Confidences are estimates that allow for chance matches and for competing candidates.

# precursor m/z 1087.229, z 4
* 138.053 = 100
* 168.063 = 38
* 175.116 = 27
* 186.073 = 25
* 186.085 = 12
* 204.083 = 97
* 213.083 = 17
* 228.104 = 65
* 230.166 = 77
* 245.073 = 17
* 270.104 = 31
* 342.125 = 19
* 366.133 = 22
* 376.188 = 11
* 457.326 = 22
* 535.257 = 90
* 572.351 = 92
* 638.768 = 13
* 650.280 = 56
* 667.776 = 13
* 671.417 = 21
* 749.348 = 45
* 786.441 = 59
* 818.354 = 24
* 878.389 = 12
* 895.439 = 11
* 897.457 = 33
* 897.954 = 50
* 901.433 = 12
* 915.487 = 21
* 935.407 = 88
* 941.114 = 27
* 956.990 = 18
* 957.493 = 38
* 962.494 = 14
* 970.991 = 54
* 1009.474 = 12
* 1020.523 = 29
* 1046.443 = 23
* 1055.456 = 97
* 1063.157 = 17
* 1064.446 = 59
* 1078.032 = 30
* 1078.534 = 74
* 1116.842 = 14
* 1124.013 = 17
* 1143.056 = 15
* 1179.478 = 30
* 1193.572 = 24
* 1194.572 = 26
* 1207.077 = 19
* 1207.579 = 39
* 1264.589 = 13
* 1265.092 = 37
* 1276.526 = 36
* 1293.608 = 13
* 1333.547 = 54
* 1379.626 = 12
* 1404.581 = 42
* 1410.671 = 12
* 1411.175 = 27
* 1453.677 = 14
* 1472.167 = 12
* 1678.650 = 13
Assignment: K(tmt)VDVDEYDENK(tmt)FVDEEDGGDGQAGPDEGEVDSC(cam)LR
Conf.: 99%
PTMs: a TMT 6/10/11-plex tag on K1, a TMT 6/10/11-plex tag on K11 and carbamidomethylation on C33
Chemical formula: C175[13C]8H279N45[15N]2O73S
Calculated mass: 4344.9494 Da
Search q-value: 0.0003
Organism: Mus musculus
Measured neutral mass: 4344.887 Da
Order not shown by the fragments: K1-V2, E9-K11, G18-Q22, S32-L34
Ion assignments: 175.12 = y1; 186.09 = int. GQ; 213.08 = int. PD; 230.17 = tag ion; 245.07 = int. DE; 270.10 = int. GPD; 342.13 = int. PDE; 457.33 = b2; 535.26 = y4; 572.35 = b3; 638.77 = y11++; 650.28 = y5; 671.42 = b4; 749.35 = y6; 786.44 = b5; 878.39 = y7; 897.46 = b11++; 897.95 = b11++ isotope; 915.49 = b6; 935.41 = y8; 970.99 = b12++; 1020.52 = b13++; 1046.44 = y9-H2O; 1064.45 = y9; 1078.03 = b14++; 1078.53 = b7; 1179.48 = y10; 1193.57 = b8; 1194.57 = b8 isotope; 1207.08 = b16++; 1207.58 = b16++ isotope; 1264.59 = b17++; 1265.09 = b17++ isotope; 1276.53 = y11; 1333.55 = y12; 1404.58 = y13

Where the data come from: organism=Mus musculus. The protein sample was treated with trypsin for digestion. These are HCD spectra acquired on Orbitrap Exploris 240.